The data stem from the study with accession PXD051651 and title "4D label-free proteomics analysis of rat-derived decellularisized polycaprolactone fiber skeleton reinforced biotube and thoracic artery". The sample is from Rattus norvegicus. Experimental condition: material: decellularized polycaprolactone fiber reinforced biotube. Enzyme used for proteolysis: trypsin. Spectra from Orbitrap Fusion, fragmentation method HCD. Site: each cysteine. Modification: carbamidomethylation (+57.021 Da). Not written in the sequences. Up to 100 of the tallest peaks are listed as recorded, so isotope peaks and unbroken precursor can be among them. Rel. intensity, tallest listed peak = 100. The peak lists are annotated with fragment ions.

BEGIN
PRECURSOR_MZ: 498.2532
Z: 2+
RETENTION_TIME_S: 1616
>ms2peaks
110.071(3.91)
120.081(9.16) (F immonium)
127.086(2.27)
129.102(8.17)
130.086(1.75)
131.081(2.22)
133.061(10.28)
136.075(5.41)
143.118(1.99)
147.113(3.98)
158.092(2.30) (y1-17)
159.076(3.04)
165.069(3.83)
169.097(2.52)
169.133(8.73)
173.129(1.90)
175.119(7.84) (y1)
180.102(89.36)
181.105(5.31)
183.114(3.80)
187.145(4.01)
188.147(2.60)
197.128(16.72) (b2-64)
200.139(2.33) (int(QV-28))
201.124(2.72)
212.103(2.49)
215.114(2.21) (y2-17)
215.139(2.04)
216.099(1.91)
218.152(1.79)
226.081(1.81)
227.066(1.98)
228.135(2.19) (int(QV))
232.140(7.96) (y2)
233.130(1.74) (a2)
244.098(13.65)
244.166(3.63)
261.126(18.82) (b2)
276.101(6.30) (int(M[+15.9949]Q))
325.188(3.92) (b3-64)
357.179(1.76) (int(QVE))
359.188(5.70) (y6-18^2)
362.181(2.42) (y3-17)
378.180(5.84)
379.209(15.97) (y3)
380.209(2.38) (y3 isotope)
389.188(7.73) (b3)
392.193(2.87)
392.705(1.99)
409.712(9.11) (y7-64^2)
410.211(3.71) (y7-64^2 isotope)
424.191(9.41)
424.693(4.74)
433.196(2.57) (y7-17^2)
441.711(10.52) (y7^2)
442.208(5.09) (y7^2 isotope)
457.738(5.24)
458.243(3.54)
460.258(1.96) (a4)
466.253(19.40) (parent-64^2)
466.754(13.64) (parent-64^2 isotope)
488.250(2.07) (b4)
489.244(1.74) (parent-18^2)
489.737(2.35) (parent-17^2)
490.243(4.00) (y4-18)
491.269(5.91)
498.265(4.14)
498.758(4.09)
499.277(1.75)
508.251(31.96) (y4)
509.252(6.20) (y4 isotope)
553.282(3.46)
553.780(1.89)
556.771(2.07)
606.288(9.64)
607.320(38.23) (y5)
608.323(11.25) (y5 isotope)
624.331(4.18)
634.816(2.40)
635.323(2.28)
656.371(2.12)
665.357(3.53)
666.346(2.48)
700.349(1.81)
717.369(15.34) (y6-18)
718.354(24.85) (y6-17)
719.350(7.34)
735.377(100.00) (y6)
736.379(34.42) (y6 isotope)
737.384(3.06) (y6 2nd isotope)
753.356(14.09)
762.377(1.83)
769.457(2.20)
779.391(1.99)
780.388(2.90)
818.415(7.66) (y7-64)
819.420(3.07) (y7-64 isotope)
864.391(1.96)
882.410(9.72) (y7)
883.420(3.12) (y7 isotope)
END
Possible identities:
#1 LM[+15.9949]QVEFGR, probability 0.99
PTMs: oxidation on M2
Elemental formula: C43H70N12O13S
Calculated monoisotopic mass: 994.4906 Da
Error: +1.2 ppm
Cleavages seen: 7 of 7
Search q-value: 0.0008
Measured neutral mass: 994.492 Da
Residues whose order the peaks leave open: none